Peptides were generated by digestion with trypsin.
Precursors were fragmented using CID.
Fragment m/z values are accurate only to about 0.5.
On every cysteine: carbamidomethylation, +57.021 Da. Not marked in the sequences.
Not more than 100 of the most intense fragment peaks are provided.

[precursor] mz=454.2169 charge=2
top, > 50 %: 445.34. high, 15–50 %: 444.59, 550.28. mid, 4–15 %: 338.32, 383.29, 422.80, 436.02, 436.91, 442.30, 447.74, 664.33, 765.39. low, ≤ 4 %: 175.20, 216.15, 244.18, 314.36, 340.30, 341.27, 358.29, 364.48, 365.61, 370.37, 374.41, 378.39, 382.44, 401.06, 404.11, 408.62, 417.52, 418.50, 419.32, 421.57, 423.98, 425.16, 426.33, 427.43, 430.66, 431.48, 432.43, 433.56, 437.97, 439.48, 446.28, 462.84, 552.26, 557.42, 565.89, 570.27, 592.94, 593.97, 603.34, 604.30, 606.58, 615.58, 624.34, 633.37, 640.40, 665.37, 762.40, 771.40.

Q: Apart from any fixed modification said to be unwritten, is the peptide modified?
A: No, there is none to report.

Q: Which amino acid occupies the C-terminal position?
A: It is arginine (R).

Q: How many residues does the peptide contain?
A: 8 residues long.

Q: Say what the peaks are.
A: 244.18 (b3); 338.32 (y2); 340.30 (b4-H2O); 358.29 (b4); 383.29 (y6++); 445.34 (precursor-H2O++); 550.28 (y4); 552.26 (b6-H2O); 570.27 (b6); 664.33 (y5); 665.37 (y5 isotope); 765.39 (y6)

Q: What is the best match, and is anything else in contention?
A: AATNPDYR (prob. 98%)

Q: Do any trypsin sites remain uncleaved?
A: Missed sites: 0.

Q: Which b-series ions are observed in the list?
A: b3, b4 and b6.

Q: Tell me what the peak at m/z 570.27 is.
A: At m/z 570.27: b6, corresponding to the first 6 residues (AATNPD), charge 1+.